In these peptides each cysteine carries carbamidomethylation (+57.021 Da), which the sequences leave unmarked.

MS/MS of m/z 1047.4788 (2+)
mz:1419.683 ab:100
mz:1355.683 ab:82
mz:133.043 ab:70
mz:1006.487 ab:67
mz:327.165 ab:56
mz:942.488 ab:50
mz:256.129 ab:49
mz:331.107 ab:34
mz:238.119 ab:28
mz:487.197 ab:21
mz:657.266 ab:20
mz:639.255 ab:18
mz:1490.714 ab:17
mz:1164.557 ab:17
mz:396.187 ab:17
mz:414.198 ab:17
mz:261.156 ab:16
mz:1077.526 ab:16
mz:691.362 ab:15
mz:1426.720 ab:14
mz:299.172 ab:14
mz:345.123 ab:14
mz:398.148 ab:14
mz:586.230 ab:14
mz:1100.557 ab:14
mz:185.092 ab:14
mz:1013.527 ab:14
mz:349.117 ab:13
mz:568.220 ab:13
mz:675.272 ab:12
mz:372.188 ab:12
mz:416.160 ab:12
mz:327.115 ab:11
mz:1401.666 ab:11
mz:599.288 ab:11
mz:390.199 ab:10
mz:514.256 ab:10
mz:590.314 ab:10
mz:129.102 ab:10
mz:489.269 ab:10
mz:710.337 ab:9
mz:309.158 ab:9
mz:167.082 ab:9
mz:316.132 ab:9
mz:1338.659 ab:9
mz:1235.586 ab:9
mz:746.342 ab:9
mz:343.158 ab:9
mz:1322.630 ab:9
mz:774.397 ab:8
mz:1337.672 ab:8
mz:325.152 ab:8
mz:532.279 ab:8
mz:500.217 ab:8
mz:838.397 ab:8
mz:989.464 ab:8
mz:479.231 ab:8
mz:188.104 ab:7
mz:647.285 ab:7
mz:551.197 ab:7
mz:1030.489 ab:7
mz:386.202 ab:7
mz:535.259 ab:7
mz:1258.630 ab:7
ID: STCPSAAPSASAPAM[+15.9949]TTVENK
ID confidence: 99%
Competing matches: -
Modifications: oxidation on M15
Formula: C84H140N24O34S2
Monoisotopic mass: 2092.9405 Da
Precursor mass error: +1.2 ppm
Share of listed intensity explained: 78%
Protein's organism: Homo sapiens
Observed mass: 2092.943 Da
Order not fixed by the main ion series: S1-C3, P4-A6, P13-A14, N20-K21
Fragment ions: 129.102 (y1-H2O), 133.043 (immonium C(cam)), 238.119 (int PSA-H2O), 256.129 (int PSA), 261.156 (y2), 316.132 (int PAM[+15.9949]), 327.115 (int CPS-H2O), 327.165 (int PSAA), 331.107 (b3-H2O), 345.123 (int CPS), 349.117 (b3), 372.188 (y3-H2O), 390.199 (y3), 414.198 (int PSASA), 416.160 (int CPSA), 489.269 (y4), 586.230 (b6-H2O), 590.314 (y5), 647.285 (a7), 657.266 (b7-H2O), 675.272 (b7), 691.362 (y6), 710.337 (y14++), 774.397 (y7-CH4SO), 838.397 (y7), 942.488 (y9-CH4SO), 989.464 (y9-NH3), 1006.487 (y9), 1013.527 (y10-CH4SO), 1077.526 (y10), 1100.557 (y11-CH4SO), 1164.557 (y11), 1235.586 (y12), 1258.630 (y13-CH4SO), 1322.630 (y13), 1355.683 (y14-CH4SO), 1401.666 (y14-H2O), 1419.683 (y14), 1426.720 (y15-CH4SO), 1490.714 (y15)

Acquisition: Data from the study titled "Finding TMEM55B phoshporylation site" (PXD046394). Species of origin: Homo sapiens. Sample details: strain: U2OS; material: cells; genotype: TMEM55B wild type-GFP expression (adenovirus); treatment: sodium arsenite; dose: 300 µM; time: 2 h; extract: GFP pull-down, gel band, chymotrypsin digest. The peptide ions were fragmented by HCD; the mass spectrometer was Orbitrap Fusion Lumos.